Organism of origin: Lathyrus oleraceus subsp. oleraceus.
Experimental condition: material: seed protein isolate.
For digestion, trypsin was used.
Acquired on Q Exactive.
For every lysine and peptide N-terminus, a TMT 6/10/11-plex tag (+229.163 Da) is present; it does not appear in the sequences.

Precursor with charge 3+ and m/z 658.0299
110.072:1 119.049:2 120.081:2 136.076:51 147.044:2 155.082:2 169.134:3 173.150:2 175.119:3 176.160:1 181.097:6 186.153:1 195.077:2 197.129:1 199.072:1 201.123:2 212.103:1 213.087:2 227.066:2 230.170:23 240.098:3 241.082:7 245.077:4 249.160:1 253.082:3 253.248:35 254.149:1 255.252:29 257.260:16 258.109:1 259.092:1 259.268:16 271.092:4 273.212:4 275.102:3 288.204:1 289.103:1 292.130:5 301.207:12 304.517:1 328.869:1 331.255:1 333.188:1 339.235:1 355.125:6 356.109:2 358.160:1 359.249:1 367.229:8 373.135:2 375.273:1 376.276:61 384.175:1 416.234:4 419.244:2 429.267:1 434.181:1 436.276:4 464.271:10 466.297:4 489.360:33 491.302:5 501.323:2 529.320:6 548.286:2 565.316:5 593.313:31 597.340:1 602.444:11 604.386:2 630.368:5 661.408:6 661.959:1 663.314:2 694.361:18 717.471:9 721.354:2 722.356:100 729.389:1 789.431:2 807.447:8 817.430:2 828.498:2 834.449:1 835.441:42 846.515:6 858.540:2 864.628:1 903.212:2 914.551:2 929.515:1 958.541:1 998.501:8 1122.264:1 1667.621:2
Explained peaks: {"376.276": "y1", "489.360": "y2", "602.444": "y3", "717.471": "y4", "846.515": "y5", "301.207": "b1", "464.271": "b2", "593.313": "b3", "722.356": "b4", "835.441": "b5", "998.501": "b6", "359.249": "y1-17", "828.498": "y5-18", "817.430": "b5-18", "273.212": "a1", "436.276": "a2", "565.316": "a3", "694.361": "a4", "807.447": "a5", "227.066": "int ED-18", "240.098": "int QE-18", "241.082": "int EE-18", "245.077": "int ED", "258.109": "int QE", "259.092": "int EE", "292.130": "int YQ", "355.125": "int QED-18", "358.160": "int EDL", "373.135": "int QED", "136.076": "imm(Y)", "230.170": "whole tag"}
Top hit: AYEEIYQEDLIK
Probability: 0.99
Modifications: only the fixed ones; Formula: C85[13C]8H144N16[15N]2O28; Precursor error: +3.7 ppm; Matched intensity: 67%; Backbone bonds with an ion: 11 of 11; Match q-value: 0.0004; Observed mass: 1971.068 Da; Stretches of unproven order: none